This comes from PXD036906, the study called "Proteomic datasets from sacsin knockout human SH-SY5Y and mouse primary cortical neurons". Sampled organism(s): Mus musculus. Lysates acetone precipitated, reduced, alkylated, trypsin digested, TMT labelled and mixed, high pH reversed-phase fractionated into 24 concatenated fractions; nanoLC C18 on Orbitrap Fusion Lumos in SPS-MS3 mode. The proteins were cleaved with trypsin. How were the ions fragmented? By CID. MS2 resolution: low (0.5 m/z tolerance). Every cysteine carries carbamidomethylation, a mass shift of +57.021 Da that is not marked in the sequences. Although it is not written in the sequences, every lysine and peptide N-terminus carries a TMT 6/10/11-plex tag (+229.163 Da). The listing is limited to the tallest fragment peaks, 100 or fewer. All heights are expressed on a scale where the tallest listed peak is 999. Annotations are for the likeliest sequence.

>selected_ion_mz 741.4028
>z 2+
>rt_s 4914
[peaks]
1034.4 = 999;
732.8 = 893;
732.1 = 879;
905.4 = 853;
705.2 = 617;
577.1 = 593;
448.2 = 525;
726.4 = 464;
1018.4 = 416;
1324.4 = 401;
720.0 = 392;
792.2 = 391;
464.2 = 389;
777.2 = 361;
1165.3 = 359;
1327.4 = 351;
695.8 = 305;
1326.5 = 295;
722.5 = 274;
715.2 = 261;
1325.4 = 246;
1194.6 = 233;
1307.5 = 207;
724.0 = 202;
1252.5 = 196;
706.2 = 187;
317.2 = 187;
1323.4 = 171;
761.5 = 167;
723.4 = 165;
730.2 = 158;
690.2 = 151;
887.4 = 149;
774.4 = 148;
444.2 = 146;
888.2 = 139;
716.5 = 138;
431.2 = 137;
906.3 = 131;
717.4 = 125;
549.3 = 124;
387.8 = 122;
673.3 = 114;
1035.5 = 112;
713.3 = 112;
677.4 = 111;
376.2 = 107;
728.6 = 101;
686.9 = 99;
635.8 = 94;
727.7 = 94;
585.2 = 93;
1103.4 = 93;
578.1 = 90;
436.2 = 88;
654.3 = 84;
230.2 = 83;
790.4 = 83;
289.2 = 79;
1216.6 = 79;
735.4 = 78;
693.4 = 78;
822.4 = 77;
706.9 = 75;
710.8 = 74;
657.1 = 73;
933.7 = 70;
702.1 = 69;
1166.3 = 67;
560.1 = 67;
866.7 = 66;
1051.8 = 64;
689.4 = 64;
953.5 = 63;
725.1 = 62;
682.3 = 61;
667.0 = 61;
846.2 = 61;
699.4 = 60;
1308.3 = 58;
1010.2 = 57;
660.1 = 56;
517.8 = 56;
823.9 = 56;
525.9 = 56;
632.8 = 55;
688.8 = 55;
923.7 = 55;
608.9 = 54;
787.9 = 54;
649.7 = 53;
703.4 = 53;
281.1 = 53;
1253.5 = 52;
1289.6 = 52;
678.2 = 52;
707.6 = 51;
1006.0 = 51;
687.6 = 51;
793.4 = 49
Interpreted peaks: 448.2 is y3 +CLR; 690.2 is y5 +LE; 777.2 is y6 +S; 1018.4 is y8 +LQ; 1165.3 is y9 +F; 317.2 is b1 +S; 464.2 is b2 +F; 705.2 is b4 +LQ; 792.2 is b5 +S; 1034.4 is b7 +LE; 1194.6 is b8 +C; 1307.5 is b9 +L; 887.4 is b6-18; 1289.6 is b9-18; 289.2 is a1; 436.2 is a2; 549.3 is a3; 677.4 is a4; 577.1 is y4 or b3; 905.4 is y7 or b6; 732.1 is prec-18^2; 706.2 is b4 M+1; 793.4 is b5 M+1; 1035.5 is b7 M+1; 1166.3 is y9 M+1; 1308.3 is b9 M+1
Proposed peptides:
1) SFLQSLECLR, probability 0.99
PTMs: only the fixed ones
Formula: C62[13C]4H109N16[15N]O19S
Precursor mass error: -0.0 ppm
Intensity explained: 46%
Observed mass: 1480.791 Da
Residues whose order the peaks leave open: L3-Q4, L6-E7